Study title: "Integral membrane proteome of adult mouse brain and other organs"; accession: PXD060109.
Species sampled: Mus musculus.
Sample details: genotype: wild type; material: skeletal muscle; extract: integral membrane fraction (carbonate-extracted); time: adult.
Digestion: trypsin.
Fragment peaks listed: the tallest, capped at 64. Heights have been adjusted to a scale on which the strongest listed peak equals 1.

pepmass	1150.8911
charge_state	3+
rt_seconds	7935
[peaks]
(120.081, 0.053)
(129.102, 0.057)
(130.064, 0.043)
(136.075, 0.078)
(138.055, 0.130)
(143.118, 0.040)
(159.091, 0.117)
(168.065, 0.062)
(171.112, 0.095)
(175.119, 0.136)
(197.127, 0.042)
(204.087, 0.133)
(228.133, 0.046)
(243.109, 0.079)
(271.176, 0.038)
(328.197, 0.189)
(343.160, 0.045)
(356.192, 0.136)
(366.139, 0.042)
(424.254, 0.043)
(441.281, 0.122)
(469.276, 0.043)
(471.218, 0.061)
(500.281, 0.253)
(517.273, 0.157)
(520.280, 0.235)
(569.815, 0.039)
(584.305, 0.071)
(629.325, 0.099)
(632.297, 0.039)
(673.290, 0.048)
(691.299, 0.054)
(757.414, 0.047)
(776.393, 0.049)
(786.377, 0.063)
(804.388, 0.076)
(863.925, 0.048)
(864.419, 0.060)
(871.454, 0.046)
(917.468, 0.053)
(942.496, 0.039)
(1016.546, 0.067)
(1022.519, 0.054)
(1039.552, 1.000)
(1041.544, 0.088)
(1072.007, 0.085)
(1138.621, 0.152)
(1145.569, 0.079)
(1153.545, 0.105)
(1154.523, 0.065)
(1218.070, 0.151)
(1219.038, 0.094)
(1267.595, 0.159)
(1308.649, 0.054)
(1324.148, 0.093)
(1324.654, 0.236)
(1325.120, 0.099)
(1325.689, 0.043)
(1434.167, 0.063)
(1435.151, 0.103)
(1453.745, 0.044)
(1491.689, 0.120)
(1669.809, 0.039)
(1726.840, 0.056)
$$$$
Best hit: IGAGGIDGYLVEYC[Propionamide]LEGSEEWVPANKEPVER
Confidence: 0.70
Competing matches: another sequence or form (prob. 0.30)
Neutral mass: 3449.651 Da
Identified fragments:
mz,ion
136.08,imm. Y
143.12,a2
159.09,imm. W
171.11,b2
175.12,y1
197.13,VP internal
228.13,GGI internal
243.11,GAGG internal
328.20,a5
343.16,GGID internal
356.19,b5
441.28,a6
469.28,b6
500.28,y4
520.28,y9 2+
569.82,y10 2+
584.31,b7
629.33,y5
757.41,y6
776.39,a9
786.38,b9-H2O
804.39,b9
863.93,y15 2+
864.42,y15 2+ 13C
871.45,y7
917.47,b10
942.50,y8
1016.55,b11
1022.52,y9-NH3
1039.55,y9
1072.01,y18 2+
1138.62,y10
1145.57,b12
1153.55,y19 2+
1218.07,y20 2+
1267.60,y21 2+
1308.65,b13
1324.15,y22 2+
1324.65,y22 2+ 13C
1434.17,y24 2+
1453.75,y12
1491.69,y25 2+
1669.81,y14
1726.84,y15